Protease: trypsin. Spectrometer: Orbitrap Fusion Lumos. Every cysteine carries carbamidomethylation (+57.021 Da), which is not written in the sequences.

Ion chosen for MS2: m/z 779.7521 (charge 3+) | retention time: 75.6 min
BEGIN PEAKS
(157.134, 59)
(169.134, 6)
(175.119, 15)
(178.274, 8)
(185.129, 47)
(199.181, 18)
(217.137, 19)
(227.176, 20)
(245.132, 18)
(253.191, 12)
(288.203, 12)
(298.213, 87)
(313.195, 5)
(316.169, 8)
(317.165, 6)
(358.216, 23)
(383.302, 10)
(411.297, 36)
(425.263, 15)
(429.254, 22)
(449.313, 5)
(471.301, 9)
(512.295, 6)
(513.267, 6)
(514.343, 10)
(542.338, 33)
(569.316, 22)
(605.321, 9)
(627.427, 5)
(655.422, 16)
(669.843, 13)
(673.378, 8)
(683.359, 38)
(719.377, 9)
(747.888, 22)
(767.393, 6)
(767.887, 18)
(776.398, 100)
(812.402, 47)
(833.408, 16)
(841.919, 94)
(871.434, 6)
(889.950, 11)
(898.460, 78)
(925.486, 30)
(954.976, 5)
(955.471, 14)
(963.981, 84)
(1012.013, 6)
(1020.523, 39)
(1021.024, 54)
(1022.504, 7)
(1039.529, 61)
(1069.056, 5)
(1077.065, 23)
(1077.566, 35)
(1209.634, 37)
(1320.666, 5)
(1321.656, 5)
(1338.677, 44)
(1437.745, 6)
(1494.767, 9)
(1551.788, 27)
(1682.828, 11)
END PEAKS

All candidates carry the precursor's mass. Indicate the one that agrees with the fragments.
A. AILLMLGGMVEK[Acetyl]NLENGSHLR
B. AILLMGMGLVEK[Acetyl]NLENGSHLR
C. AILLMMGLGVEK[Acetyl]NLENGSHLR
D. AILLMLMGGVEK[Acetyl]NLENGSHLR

Best fit: D

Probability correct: 0.90
Peak assignments:
mz,ion
157.134,a(2)
175.119,y(1)
185.129,b(2)
199.181,internal IL-CO
217.137,internal LM-CO
227.176,internal IL
245.132,internal LM
288.203,y(2)
298.213,b(3)
358.216,internal LLM
383.302,a(4)
411.297,b(4)
425.263,y(3)
471.301,internal ILLM
512.295,y(4)
513.267,internal VEK[Acetyl]N
514.343,a(5)
542.338,b(5)
569.316,y(5)
605.321,y(10)²⁺
627.427,a(6)
655.422,b(6)
669.843,y(11)²⁺
683.359,y(6)
719.377,y(12)²⁺
747.888,y(13)²⁺
767.393,y(14)-H2O²⁺
767.887,y(14)-NH3²⁺
776.398,y(14)²⁺
812.402,y(7)
833.408,y(15)-NH3²⁺
841.919,y(15)²⁺
889.950,y(16)-NH3²⁺
898.460,y(16)²⁺
925.486,y(8)
954.976,y(17)-H2O²⁺
955.471,y(17)-NH3²⁺
963.981,y(17)²⁺
1012.013,y(18)-NH3²⁺
1020.523,y(18)²⁺
1021.024,y(18)²⁺ M+1
1022.504,y(9)-NH3
1039.529,y(9)
1077.065,y(19)²⁺
1077.566,y(19)²⁺ M+1
1209.634,y(10)
1320.666,y(11)-H2O
1321.656,y(11)-NH3
1338.677,y(11)
1437.745,y(12)
1494.767,y(13)
1551.788,y(14)
1682.828,y(15)